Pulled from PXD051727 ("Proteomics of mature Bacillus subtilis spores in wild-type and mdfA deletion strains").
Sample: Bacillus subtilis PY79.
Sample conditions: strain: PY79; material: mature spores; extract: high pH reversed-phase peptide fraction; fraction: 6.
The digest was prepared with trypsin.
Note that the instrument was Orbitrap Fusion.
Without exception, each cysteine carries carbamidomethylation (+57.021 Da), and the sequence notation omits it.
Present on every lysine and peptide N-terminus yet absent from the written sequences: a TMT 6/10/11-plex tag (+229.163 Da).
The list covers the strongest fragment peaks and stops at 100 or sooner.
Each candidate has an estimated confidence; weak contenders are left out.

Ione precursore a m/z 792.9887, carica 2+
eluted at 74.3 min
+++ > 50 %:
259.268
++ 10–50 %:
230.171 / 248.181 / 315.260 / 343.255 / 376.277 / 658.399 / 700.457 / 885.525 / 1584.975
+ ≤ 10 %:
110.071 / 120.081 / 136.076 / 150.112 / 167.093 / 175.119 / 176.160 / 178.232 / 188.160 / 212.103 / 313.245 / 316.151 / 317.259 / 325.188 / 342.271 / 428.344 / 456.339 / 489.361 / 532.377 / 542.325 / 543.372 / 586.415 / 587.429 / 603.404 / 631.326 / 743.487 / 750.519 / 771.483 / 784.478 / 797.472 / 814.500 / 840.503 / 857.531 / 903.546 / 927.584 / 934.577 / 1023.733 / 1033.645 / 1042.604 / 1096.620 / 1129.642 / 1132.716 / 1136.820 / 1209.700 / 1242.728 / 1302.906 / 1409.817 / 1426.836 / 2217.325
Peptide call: ILSDLNPNIK, firm
Modifications: only the fixed ones; Theoretical neutral mass: 1583.9652 Da; Bond coverage: 9 of 9; Protein's organism: Bacillus subtilis; Observed mass: 1583.963 Da
Assigned peaks: 376.277 y1, 489.361 y2, 603.404 y3, 700.457 y4, 814.500 y5, 927.584 y6, 1042.604 y7, 1129.642 y8, 1242.728 y9, 343.255 b1, 456.339 b2, 543.372 b3, 658.399 b4, 771.483 b5, 885.525 b6, 1096.620 b8, 1209.700 b9, 797.472 y5-NH3, 315.260 a1, 428.344 a2, 743.487 a5, 857.531 a6, 784.478 p-NH3^2+, 1584.975 p, 316.151 int(LSD), 325.188 int(LNP), 230.171 cleaved tag